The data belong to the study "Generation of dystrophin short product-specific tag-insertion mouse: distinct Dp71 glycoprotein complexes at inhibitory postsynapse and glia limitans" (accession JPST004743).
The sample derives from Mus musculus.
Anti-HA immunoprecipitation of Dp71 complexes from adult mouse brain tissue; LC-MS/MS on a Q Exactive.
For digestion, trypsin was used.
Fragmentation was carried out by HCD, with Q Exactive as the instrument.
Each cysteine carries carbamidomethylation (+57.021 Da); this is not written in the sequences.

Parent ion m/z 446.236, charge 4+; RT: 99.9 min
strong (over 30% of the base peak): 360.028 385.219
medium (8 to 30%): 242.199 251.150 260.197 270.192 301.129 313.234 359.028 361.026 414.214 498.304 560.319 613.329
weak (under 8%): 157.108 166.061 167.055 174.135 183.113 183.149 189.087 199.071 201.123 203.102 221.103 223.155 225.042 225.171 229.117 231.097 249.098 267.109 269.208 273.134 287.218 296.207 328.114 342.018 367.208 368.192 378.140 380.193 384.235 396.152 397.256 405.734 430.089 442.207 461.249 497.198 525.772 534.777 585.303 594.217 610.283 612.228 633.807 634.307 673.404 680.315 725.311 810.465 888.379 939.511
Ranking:
#1 RIDLDTEEHIYHLK: 99%
Calculated monoisotopic mass: 1780.9108 Da
Share of listed intensity explained: 67%
Bond coverage: 11 of 13
Neutral mass: 1780.915 Da
Residues whose order the peaks leave open: R1-I2, L13-K14
Ion assignments: 385.219 -> b3; 498.304 -> b4; 270.192 -> b2; 560.319 -> y4; 414.214 -> int HIY; 260.197 -> y2; 301.129 -> int YH; 613.329 -> b5; 251.150 -> int HI; 242.199 -> a2; 397.256 -> y3; 673.404 -> y5; 203.102 -> int TE-CO; 368.192 -> b3-NH3; 249.098 -> int EH-H2O; 231.097 -> int TE; 223.155 -> int HI-CO; 405.734 -> y6++; 810.465 -> y6; 267.109 -> int EH; 378.140 -> int EEH-H2O; 201.123 -> int ID-CO; 634.307 -> y10-NH3++; 461.249 -> y7-H2O++; 585.303 -> y9++; 497.198 -> int TEEH; 633.807 -> y10-H2O++; 367.208 -> b3-H2O; 229.117 -> int ID; 380.193 -> int EHI; 525.772 -> y8-H2O++; 939.511 -> y7; 273.134 -> int YH-CO; 534.777 -> y8++; 396.152 -> int EEH